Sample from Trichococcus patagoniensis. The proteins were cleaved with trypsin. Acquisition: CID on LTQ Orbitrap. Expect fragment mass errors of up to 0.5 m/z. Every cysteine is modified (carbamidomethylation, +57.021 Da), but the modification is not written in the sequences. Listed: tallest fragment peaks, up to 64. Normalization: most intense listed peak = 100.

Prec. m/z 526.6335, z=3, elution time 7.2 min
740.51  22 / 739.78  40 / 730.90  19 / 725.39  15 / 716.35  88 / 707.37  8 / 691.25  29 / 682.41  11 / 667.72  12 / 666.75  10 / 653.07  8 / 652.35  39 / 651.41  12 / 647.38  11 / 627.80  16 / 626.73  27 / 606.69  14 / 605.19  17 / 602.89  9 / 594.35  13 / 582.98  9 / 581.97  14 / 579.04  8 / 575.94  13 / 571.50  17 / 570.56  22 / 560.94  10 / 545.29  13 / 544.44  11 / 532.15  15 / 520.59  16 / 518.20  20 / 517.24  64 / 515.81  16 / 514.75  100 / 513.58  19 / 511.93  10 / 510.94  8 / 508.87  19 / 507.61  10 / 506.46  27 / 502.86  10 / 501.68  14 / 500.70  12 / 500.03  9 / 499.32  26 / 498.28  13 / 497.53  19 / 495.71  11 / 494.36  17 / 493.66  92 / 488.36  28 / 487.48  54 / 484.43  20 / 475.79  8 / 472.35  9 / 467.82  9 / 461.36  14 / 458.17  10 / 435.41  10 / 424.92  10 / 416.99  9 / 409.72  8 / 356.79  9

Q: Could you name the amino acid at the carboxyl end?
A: Lysine (K)

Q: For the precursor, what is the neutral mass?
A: Neutral mass = 3 × (m/z − 1.00728) = 1576.879 Da.

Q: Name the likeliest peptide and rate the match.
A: VPELHKNNTGAAAKK
Assignment confidence: high, 99%

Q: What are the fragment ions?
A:
493.66	y14+++
517.24	b9++
545.29	y6
570.56	y11++
652.35	b13++
716.35	b14++
739.78	y14++

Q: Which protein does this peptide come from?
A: Glycine zipper family protein (C8U37_10576, A0A2T5IMX6), residues 19 to 33.